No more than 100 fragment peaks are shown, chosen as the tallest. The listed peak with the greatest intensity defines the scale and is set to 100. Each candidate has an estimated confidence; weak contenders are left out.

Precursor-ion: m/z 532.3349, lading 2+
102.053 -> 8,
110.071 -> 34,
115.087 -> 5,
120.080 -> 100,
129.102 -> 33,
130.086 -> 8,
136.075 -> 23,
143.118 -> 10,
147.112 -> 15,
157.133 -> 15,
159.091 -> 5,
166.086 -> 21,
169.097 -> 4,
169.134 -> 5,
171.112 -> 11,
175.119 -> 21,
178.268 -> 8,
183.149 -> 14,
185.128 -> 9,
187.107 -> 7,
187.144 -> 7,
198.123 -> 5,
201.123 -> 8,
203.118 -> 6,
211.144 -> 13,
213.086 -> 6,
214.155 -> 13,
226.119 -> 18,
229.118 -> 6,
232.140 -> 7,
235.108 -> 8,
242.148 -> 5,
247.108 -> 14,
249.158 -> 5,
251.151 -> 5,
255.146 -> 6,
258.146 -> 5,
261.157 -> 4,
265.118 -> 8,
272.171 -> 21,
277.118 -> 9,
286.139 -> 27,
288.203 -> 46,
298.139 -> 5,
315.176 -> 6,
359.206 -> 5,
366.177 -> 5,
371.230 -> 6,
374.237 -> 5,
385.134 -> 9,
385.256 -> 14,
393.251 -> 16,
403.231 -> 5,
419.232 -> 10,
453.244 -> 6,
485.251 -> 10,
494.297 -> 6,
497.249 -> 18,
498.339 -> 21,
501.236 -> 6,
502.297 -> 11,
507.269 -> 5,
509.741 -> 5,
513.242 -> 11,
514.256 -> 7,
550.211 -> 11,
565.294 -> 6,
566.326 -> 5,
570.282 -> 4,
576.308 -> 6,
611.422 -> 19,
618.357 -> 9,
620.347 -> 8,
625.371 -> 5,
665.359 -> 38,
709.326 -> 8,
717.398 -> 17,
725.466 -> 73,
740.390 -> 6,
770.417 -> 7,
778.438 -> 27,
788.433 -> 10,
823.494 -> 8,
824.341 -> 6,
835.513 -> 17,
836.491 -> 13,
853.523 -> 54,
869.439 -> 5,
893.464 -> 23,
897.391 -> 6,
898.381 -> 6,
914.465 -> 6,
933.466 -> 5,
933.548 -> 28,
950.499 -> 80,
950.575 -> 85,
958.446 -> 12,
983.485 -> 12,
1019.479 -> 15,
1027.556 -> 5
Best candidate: LPQNLLLPR, 99%
PTMs: none
Theoretical neutral mass: 1062.6550 Da
Precursor error: +0.3 ppm
Bonds covered: 8 of 8
From protein: Hemocyanin C-terminal domain-containing protein (g.40490, A0A1B6F4M6)
Residues: 141-149
Explained peaks:
175.119: y(1)
272.171: y(2)
385.256: y(3)
498.339: y(4)
611.422: y(5)
725.466: y(6)
853.523: y(7)
950.575: y(8)
211.144: b(2)
453.244: b(4)
566.326: b(5)
255.146: y(2)-NH3
836.491: y(7)-NH3
933.548: y(8)-NH3
183.149: a(2)
Probably mixed in: IGDLYVDLR [z=2] - b(2) 171.112, b(3) 286.139, y(2) 288.203, y(3) 403.231, y(4) 502.297, y(5) 665.359, y(7) 893.464

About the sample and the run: Recorded for this sample: organism: Cuerna striata; material: spermatostyles (pooled from several males); extract: SDS-PAGE gel slice, in-gel tryptic digest; fraction: gel slice 2. Digestion enzyme: trypsin. The mass spectrometer was Orbitrap Fusion Lumos.